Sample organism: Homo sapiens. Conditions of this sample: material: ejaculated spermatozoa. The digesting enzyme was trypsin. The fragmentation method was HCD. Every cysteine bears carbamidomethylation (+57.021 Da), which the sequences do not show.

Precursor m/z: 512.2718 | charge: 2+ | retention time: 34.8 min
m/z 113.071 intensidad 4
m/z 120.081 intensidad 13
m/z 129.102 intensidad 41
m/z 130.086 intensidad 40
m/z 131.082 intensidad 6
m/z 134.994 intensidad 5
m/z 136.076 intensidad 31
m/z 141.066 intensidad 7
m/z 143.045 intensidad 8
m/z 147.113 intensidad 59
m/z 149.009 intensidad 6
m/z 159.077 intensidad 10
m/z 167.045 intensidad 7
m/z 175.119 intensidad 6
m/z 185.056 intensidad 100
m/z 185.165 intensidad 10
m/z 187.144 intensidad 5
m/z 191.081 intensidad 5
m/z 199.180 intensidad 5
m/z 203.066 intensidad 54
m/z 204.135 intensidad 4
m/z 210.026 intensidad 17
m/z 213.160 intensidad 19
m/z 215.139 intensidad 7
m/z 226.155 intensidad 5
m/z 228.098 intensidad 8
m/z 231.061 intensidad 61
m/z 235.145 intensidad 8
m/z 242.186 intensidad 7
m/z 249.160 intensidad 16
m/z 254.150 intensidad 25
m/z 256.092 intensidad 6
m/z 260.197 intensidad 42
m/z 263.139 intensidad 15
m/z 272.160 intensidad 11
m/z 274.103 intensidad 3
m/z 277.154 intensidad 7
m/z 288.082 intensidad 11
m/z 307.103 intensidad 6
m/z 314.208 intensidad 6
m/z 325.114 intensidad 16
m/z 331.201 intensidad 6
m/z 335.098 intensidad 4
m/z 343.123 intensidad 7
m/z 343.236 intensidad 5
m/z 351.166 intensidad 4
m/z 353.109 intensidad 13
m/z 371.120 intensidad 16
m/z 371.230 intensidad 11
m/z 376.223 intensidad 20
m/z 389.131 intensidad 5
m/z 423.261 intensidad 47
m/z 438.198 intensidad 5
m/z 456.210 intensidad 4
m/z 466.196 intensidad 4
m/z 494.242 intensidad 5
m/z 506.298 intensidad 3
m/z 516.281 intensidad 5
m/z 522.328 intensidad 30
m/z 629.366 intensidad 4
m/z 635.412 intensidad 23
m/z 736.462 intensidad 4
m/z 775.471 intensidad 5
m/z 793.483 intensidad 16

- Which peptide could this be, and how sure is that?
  {"DDGTLVYLK": "very high"}

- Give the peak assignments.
  129.102	y1-H2O
130.086	y1-NH3
131.082	int GT-CO
136.076	immonium Y
141.066	int GT-H2O
147.113	y1
159.077	int GT
185.165	int LV-CO
187.144	int TL-CO
203.066	a2
213.160	int LV
215.139	int TL
231.061	b2
235.145	int VY-CO
242.186	y2-H2O
249.160	int YL-CO
254.150	int GTL-H2O
256.092	int DGT-H2O
260.197	y2
263.139	int VY
272.160	int GTL
274.103	int DGT
277.154	int YL
288.082	b3
314.208	int TLV
371.120	b4-H2O
371.230	int GTLV
376.223	int LVY
389.131	b4
423.261	y3
522.328	y4
635.412	y5
736.462	y6
775.471	y7-H2O
793.483	y7

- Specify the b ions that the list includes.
  b2, b3 and b4.

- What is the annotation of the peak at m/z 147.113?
  The peak at m/z 147.113 belongs to y1, i.e. the last residue (K), charge 1+.